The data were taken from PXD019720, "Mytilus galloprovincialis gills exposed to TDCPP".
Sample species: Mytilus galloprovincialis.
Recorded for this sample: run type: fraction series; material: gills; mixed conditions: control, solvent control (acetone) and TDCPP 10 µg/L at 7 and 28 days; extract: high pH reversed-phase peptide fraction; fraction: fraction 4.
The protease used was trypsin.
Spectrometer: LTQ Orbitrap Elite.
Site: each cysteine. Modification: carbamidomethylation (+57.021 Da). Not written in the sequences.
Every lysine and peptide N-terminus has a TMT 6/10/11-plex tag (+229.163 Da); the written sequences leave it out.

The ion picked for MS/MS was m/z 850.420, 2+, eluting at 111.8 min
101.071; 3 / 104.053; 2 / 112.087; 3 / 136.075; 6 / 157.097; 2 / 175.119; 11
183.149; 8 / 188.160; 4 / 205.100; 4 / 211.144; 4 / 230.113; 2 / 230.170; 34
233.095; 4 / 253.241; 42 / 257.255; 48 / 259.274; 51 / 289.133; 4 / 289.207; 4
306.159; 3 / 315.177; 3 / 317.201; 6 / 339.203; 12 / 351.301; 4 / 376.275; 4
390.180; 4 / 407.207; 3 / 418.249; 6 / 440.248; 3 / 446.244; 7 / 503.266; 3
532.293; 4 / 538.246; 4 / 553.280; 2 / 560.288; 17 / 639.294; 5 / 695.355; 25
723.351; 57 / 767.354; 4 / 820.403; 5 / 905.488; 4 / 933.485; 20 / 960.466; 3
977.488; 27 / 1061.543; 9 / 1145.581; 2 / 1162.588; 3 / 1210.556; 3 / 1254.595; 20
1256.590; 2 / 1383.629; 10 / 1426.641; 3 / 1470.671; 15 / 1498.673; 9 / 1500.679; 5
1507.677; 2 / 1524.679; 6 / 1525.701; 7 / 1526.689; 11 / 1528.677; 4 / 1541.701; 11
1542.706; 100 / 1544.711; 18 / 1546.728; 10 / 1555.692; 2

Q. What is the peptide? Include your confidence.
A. SEGGYPIQTMTMR (confidence 99%)

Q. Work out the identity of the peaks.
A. 101.071 Imm-Q, 104.053 Imm-M, 112.087 Imm-R-NH3, 136.075 Imm-Y, 175.119 y(1), 230.170 intact tag, 289.133 y(2)-NH3, 289.207 a(1), 306.159 y(2), 317.201 b(1), 339.203 internal PIQ, 390.180 y(3)-NH3, 407.207 y(3), 418.249 a(2), 440.248 internal PIQT, 446.244 b(2), 503.266 b(3), 532.293 a(4), 538.246 y(4), 560.288 b(4), 639.294 y(5), 695.355 a(5), 723.351 b(5), 767.354 y(6), 820.403 b(6), 905.488 a(7), 933.485 b(7), 960.466 y(8)-NH3, 977.488 y(8), 1061.543 b(8), 1162.588 b(9), 1254.595 y(11), 1383.629 y(12)

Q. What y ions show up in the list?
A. y1, y2, y3, y4, y5, y6, y8, y11 and y12.